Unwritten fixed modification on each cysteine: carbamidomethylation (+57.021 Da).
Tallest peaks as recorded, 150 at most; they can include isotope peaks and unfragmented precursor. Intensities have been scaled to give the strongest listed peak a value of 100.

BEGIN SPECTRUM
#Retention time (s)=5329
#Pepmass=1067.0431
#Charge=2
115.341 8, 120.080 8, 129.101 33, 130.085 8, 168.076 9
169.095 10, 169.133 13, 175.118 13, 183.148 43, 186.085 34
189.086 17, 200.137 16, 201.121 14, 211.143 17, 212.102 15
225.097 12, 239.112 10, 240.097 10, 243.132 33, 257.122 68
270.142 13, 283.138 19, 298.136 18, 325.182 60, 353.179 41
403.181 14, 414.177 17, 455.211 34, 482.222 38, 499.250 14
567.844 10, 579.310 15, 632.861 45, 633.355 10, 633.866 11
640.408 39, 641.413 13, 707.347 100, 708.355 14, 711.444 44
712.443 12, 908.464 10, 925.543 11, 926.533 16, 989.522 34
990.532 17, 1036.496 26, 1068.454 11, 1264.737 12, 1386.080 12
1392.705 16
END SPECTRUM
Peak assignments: 707.347 [y6], 1036.496 [y9 +ESL], 1392.705 [y13], 186.085 [b2 +QG], 257.122 [b3 +A], 499.250 [b5 +IE], 129.101 [y1-H2O], 130.085 [y1-NH3], 168.076 [b2-H2O], 239.112 [b3-H2O], 240.097 [b3-NH3], 353.179 [b4-NH3], 482.222 [b5-NH3], 283.138 [int(PNA)], 325.182 [int(LPN)], 414.177 [int(PNAM)], 120.080 [imm. F], 708.355 [y6 isotope]
First choice: QGAIEIEGTVVESLPNAMFK (prob. 90%)
Modifications: none
Chemical formula: C94H153N23O31S
Explained intensity: 46%
Backbone bonds with an ion: 6 of 19
Order taken from the database: Q1-G2, I4-E5, I6-E7, G8-V11, E12-L14, P15-K20

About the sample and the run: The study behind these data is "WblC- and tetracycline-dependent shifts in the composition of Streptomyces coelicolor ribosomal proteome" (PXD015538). The sample was prepared from Streptomyces coelicolor A3(2). Sample details: strain: A3(2); material: 70S ribosome fraction; genotype: wild type; treatment: untreated. Protease used: trypsin. Instrument: Q Exactive, HCD.